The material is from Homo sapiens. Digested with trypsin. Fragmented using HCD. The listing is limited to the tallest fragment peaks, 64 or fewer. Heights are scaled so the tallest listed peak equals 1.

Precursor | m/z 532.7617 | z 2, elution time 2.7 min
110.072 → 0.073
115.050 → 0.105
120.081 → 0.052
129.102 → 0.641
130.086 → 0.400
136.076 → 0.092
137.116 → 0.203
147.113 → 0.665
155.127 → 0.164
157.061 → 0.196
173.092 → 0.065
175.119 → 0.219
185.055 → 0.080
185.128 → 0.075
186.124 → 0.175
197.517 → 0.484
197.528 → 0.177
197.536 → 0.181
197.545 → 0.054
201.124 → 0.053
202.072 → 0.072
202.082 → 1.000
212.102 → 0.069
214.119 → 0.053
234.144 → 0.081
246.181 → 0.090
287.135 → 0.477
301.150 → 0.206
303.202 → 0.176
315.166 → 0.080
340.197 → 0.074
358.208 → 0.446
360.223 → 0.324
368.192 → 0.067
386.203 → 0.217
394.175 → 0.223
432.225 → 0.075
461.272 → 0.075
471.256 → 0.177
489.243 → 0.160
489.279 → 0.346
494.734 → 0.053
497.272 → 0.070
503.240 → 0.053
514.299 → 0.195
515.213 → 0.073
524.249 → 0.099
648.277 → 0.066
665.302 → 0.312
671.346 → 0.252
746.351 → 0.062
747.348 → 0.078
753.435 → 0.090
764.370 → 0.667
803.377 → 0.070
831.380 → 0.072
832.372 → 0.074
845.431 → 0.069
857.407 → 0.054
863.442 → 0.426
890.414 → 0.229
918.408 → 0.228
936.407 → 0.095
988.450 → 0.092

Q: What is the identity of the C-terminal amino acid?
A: Lysine (K).

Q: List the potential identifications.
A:
* SNVVRDC(cam)SK [almost certain]

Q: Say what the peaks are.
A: 129.102 -> y1-H2O | 130.086 -> y1-NH3 | 147.113 -> y1 | 185.055 -> b2-NH3 | 186.124 -> int(NV-CO) | 202.082 -> b2 | 214.119 -> int(NV) | 234.144 -> y2 | 301.150 -> b3 | 394.175 -> y3 | 432.225 -> y7++ | 489.243 -> y8++ | 524.249 -> precursor-NH3++ | 648.277 -> y5-NH3 | 665.302 -> y5 | 671.346 -> b6 | 747.348 -> y6-NH3 | 764.370 -> y6 | 803.377 -> a7 | 831.380 -> b7 | 845.431 -> y7-H2O | 863.442 -> y7 | 890.414 -> a8 | 918.408 -> b8

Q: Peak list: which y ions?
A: y1, y2, y3, y5, y6, y7 and y8.